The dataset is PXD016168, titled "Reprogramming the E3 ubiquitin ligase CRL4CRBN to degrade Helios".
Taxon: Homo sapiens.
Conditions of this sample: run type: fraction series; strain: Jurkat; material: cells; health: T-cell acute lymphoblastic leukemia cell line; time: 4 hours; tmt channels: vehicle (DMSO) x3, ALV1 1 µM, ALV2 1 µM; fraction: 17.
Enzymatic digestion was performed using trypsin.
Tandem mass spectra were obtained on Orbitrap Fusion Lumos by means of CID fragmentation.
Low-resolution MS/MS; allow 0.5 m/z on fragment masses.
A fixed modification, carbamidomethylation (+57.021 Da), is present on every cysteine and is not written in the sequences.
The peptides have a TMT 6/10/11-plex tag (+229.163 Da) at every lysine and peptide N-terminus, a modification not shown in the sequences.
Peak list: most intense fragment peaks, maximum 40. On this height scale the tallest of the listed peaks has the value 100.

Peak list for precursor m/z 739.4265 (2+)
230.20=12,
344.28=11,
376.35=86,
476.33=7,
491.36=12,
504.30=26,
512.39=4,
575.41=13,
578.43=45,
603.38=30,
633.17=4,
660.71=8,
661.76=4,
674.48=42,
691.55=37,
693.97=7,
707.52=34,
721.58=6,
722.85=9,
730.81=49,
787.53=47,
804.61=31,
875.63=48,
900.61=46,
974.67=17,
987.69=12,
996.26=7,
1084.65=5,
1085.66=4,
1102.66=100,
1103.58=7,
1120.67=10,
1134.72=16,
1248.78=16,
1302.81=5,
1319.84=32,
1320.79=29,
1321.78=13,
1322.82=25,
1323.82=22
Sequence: NCVALLSDK
P(correct): 99%
Modifications: only the fixed ones
Molecular formula: C58[13C]8H114N14[15N]2O19S
Calculated monoisotopic mass: 1476.8376 Da
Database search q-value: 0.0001
Protein match: Zinc finger protein 654 (ZNF654, Q8IZM8)
Protein's organism: Homo sapiens
Order not fixed by the main ion series: none
Ions assigned:
344.28 → b1
376.35 → y1
476.33 → a2
491.36 → y2
504.30 → b2
575.41 → a3
578.43 → y3
603.38 → b3
674.48 → b4
691.55 → y4
730.81 → precursor-H2O²⁺
787.53 → b5
804.61 → y5
875.63 → y6
900.61 → b6
974.67 → y7
987.69 → b7
1084.65 → b8-H2O
1102.66 → b8
1103.58 → b8 iso1
1134.72 → y8